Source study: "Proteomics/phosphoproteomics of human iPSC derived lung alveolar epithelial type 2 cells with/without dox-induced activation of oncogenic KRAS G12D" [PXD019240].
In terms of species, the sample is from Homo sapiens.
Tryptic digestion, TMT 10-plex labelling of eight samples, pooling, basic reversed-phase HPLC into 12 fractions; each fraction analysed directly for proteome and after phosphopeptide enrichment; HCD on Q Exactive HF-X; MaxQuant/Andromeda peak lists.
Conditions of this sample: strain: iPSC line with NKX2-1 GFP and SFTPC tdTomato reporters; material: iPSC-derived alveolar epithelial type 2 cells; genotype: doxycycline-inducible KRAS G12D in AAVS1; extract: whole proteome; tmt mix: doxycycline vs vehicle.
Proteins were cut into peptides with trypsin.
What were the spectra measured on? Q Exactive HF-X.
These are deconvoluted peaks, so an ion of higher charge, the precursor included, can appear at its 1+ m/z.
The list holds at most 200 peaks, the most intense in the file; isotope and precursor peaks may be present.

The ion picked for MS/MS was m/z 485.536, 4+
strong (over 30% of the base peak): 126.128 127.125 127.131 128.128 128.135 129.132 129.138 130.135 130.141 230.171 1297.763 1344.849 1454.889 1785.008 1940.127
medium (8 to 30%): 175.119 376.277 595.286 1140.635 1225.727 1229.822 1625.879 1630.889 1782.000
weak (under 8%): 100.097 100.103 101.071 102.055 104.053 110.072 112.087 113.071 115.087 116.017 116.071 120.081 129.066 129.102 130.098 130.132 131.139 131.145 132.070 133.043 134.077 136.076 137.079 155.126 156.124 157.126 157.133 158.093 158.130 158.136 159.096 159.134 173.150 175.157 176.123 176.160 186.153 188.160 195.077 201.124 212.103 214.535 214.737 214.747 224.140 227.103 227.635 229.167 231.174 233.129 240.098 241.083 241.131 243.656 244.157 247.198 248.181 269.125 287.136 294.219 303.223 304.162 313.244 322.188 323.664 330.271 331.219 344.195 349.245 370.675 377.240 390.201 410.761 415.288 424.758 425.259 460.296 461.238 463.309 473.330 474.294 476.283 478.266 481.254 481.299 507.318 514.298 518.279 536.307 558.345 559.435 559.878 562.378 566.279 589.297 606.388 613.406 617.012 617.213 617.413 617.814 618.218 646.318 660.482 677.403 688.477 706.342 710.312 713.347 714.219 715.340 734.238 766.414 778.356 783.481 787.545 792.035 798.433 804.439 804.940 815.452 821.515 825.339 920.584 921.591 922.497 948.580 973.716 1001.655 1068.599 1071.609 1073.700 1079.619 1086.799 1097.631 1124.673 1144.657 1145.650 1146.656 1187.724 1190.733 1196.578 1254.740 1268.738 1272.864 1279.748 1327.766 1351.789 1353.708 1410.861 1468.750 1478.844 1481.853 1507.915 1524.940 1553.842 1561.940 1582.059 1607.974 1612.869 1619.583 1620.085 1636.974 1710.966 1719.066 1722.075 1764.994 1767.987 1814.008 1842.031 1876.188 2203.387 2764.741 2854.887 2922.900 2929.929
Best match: [TMT6plex]-K[TMT6plex]GK[TMT6plex]LDDYQER (0.90)
Modified residues: a TMT 6/10/11-plex tag on the N-terminus, a TMT 6/10/11-plex tag on K1 and a TMT 6/10/11-plex tag on K3
Theoretical neutral mass: 1938.1143 Da
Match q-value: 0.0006
Source protein: Caprin-1 (CAPRIN1, Q14444)
Residues: 72-81
Species: Homo sapiens
Observed mass: 1938.115 Da
Order not fixed by the main ion series: G2-L4
Fragment matches: 101.071 -> immonium Q, 102.055 -> immonium E, 112.087 -> immonium R-NH3, 126.128 -> reporter ion, 127.125 -> reporter ion, 127.131 -> reporter ion, 128.128 -> reporter ion, 128.135 -> reporter ion, 129.132 -> reporter ion, 129.138 -> reporter ion, 130.132 -> reporter ion, 130.135 -> reporter ion, 130.141 -> reporter ion, 131.139 -> reporter ion, 131.145 -> reporter ion, 136.076 -> immonium Y, 137.079 -> immonium Y isotope, 158.093 -> y1-NH3, 159.096 -> y1-NH3 isotope, 175.119 -> y1, 176.123 -> y1 isotope, 230.171 -> tag ion, 231.174 -> tag ion isotope, 287.136 -> y2-NH3, 294.219 -> b1(2+), 304.162 -> y2, 559.435 -> a1, 595.286 -> y4, 710.312 -> y5, 825.339 -> y6, 973.716 -> a3, 1229.822 -> b5, 1344.849 -> b6, 1507.915 -> b7